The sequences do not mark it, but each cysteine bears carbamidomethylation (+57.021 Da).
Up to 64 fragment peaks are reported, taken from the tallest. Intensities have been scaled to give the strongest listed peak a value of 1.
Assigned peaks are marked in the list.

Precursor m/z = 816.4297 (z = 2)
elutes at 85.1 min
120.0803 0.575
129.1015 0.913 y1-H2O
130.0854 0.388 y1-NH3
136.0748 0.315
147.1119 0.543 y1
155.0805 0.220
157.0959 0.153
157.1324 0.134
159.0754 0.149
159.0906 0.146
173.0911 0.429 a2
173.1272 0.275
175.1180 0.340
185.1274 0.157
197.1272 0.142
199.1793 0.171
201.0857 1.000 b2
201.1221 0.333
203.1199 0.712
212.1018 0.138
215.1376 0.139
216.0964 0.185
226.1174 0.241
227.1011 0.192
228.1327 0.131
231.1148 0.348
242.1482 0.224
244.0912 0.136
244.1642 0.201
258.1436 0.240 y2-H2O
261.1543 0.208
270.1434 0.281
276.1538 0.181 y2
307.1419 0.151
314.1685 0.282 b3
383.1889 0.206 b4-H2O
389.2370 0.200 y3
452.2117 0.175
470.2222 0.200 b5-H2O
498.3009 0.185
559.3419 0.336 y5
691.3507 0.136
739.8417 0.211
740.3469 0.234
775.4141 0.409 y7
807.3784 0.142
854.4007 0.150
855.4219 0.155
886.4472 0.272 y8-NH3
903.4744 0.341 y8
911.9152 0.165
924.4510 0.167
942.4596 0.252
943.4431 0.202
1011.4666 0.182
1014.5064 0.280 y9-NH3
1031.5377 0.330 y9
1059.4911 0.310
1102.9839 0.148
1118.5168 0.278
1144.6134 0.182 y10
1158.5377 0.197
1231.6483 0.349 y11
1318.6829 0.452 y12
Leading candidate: AEISSLQQSEGLLEK [high]
Modified residues: none; Calculated mass: 1630.8414 Da; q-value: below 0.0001; Protein: Mediator of RNA polymerase II transcription subunit 17 (MED17, A0A671ULB9); Protein positions: 409-423; Species: Sparus aurata; Observed mass: 1630.845 Da; Order taken from the database: A1-E2, S9-E10, G11-L12

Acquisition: The analysed material came from Sparus aurata. Peptides were produced with trypsin as the protease. Source instrument: Q Exactive.